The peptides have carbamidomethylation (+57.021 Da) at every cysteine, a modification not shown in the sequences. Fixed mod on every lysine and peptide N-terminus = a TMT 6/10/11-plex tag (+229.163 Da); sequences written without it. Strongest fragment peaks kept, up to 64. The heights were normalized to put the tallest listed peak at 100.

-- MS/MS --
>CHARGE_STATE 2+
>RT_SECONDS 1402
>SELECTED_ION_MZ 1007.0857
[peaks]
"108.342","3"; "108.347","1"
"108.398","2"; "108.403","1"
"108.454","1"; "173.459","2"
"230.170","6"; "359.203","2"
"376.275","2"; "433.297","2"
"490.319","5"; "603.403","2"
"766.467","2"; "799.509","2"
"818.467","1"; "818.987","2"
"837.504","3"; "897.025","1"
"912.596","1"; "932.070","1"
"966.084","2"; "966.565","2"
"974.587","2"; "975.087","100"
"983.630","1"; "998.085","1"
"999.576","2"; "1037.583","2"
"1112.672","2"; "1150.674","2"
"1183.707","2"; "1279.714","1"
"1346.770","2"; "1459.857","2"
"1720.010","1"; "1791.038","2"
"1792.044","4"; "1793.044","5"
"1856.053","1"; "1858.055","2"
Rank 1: M(+15.99)KEIAEAYLGGK (confidence 90%)
Elemental formula: C82[13C]12H156N17[15N]3O25S
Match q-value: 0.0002
Stretches of unproven order: A5-E6
Peaks accounted for: 975.09 (precursor-CH4SO²⁺), 230.17 (whole tag), 490.32 (y3), 837.50 (y6), 1037.58 (y8), 603.40 (y4), 1112.67 (b6-CH4SO), 799.51 (b3-CH4SO), 1346.77 (b8-CH4SO), 1459.86 (b9-CH4SO), 766.47 (y5), 1183.71 (b7-CH4SO), 376.28 (y1), 433.30 (y2), 1150.67 (y9), 818.99 (y11²⁺), 912.60 (b4-CH4SO), 998.09 (precursor-H2O²⁺), 983.63 (b5-CH4SO), 1279.71 (y10)

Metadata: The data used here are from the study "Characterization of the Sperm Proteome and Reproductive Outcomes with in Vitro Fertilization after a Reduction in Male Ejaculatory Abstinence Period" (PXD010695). Sample origin: Homo sapiens. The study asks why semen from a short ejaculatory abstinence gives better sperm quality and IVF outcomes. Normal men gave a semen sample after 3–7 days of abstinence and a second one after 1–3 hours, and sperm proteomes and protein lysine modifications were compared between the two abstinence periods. Sample conditions: material: sperm from semen; clinical group: normal. The peptides come from proteins digested with trypsin. Recorded with HCD fragmentation (instrument: Orbitrap Fusion).